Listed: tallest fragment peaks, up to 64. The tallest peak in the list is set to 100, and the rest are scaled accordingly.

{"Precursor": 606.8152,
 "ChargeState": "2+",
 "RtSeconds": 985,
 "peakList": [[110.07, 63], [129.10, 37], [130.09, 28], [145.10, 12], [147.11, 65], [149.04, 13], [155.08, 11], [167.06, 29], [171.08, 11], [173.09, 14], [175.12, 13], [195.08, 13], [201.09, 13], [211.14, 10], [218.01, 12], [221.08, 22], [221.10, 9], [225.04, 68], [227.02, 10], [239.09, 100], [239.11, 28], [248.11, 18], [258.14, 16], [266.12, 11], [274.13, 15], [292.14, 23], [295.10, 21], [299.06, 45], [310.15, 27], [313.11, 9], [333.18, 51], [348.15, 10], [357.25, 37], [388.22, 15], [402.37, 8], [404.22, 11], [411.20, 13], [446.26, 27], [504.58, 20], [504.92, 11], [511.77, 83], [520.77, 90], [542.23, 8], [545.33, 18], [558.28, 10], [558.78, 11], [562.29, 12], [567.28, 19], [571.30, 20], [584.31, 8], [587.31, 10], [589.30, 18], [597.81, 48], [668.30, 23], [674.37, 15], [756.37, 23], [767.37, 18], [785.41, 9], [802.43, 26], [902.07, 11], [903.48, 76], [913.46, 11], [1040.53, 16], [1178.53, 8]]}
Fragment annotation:
* 110.07 = immonium H
* 129.10 = y1-H2O
* 130.09 = y1-NH3
* 145.10 = a2
* 147.11 = y1
* 155.08 = b2-H2O
* 173.09 = b2
* 221.10 = internal TH-H2O
* 239.11 = internal TH
* 258.14 = y2-H2O
* 292.14 = b3-H2O
* 310.15 = b3
* 333.18 = y3
* 411.20 = b4
* 446.26 = y4
* 511.77 = y9-H2O^2
* 520.77 = y9^2
* 545.33 = y5
* 562.29 = y10-H2O^2
* 571.30 = y10^2
* 597.81 = prec-H2O^2
* 668.30 = b6
* 674.37 = y6
* 767.37 = b7
* 785.41 = y7-NH3
* 802.43 = y7
* 903.48 = y8
* 1040.53 = y9
Match: ATHTQEVLGEK
ID confidence: 99%
Mods: none | Cleavages seen: 9 of 10 | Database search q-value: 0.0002 | Species: Phaffia rhodozyma | Observed mass: 1211.616 Da | Residues the ladder does not order: G9-E10

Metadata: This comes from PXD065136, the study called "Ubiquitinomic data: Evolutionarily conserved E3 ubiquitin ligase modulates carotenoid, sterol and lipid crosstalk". Sample organism: Phaffia rhodozyma. Proteins were extracted from 12 h cultures in urea buffer, alkylated with iodoacetamide, digested with trypsin and desalted on C18. K-ε-GG peptides were enriched by antibody. Analysis used nanoLC C18 on a Q Exactive HF-X in positive mode, DDA top20 with HCD. Proteolytic enzyme: trypsin. MS instrument: Q Exactive HF-X | fragmentation: HCD.